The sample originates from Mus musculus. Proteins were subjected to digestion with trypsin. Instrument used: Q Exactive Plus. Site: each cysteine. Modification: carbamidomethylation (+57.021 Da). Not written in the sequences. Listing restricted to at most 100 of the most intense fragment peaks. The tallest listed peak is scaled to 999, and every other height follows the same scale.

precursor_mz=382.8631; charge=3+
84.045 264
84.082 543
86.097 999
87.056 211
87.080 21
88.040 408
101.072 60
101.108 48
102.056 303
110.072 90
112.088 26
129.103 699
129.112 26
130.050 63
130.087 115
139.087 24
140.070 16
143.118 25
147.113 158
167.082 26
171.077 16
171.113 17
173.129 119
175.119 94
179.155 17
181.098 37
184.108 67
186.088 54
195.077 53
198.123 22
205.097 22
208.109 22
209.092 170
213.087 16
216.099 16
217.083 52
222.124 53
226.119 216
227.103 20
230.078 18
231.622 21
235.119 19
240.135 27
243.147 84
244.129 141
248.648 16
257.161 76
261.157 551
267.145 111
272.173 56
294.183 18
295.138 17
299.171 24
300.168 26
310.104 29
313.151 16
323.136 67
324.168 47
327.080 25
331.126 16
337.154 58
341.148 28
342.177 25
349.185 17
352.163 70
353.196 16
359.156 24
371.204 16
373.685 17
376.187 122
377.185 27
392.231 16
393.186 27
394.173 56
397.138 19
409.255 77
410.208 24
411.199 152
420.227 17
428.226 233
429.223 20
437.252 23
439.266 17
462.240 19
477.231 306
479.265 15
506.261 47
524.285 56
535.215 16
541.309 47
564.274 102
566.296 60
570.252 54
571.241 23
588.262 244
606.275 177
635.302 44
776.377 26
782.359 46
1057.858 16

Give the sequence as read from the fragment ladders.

Charge 3+ and m/z 382.8631 put the neutral mass of the precursor at 1145.567 Da.

The y ladder begins at 19.018 (water plus a proton) and is read from the C-terminus:
y1 147.113: +128.095 = K
y2 261.157: +114.044 = N
y3 376.187: +115.030 = D
y4 477.231: +101.044 = T
y5 606.275: +129.044 = E
y7 776.377: +170.102 = a gap that could be A + V, or G + L/I
Subtracting the last y ion from MH+: 370.20 = a gap, not read here

b ladder, starting at 1.007 for a proton, read from the N-terminus:
b2 243.147: +242.140 = a gap that could be E + L/I, or K + N
b3 371.204: +128.057 = Q
b4 428.226: +57.022 = G
b5 541.309: +113.083 = L/I

Result: [242.140 Da]QGLETDNK, incomplete where a mass is shown. I and L are not distinguished.

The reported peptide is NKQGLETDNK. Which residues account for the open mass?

The gap of 242.140 is NK, calculated 242.138.
Whole peptide: calculated 1145.568 Da, measured 1145.567.

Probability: 0.99
Labelled peaks: 147.113 is y1 | 261.157 is y2 | 376.187 is y3 | 477.231 is y4 | 606.275 is y5 | 776.377 is y7 | 243.147 is b2 | 371.204 is b3 | 428.226 is b4 | 541.309 is b5 | 129.103 is y1-H2O | 130.087 is y1-NH3 | 244.129 is y2-NH3 | 359.156 is y3-NH3 | 588.262 is y5-H2O | 226.119 is b2-NH3 | 353.196 is b3-H2O | 411.199 is b4-NH3 | 524.285 is b5-NH3 | 87.056 is a1 | 377.185 is prec-NH3^3 | 143.118 is int(GL-CO) | 171.113 is int(GL) | 186.088 is int(QG) | 217.083 is int(TD) | 230.078 is int(DN) | 257.161 is int(KQ) | 299.171 is int(QGL) | 331.126 is int(TDN) | 84.045 is imm. E-H2O | 84.082 is imm. K-NH3 | 86.097 is imm. L/I | 88.040 is imm. D | 101.072 is imm. Q | 101.108 is imm. K | 102.056 is imm. E